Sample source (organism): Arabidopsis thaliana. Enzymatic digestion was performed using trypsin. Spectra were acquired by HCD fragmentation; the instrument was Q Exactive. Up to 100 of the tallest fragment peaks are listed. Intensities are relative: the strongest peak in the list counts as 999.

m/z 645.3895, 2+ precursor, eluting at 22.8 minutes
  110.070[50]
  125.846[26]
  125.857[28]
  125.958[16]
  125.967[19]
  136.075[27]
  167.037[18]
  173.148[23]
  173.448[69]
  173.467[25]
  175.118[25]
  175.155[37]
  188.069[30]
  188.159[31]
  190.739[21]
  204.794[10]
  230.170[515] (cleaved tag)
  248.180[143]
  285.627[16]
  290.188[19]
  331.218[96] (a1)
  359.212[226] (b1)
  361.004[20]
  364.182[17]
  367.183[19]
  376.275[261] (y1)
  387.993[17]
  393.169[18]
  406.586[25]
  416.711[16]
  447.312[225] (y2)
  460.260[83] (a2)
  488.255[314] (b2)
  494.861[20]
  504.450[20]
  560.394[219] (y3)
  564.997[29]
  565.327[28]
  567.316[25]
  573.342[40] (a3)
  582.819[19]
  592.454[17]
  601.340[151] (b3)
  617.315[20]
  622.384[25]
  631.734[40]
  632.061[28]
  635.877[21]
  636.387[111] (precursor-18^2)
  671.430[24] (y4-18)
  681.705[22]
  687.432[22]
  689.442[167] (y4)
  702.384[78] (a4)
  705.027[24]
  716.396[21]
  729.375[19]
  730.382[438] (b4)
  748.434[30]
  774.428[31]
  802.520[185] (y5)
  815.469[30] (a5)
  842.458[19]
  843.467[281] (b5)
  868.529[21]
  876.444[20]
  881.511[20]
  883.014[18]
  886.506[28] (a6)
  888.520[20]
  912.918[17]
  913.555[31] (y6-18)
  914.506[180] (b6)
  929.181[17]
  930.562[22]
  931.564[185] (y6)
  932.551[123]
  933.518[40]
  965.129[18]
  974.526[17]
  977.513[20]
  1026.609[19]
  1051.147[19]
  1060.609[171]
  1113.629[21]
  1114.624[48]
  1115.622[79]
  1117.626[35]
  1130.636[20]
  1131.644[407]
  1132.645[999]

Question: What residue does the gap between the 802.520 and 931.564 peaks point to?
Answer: With a residue mass of 129.043, glutamate (E) matches the gap of 129.044.

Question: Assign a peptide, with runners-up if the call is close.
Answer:
1. (+229.16)-EELELAK(+229.16) (prob. 99%)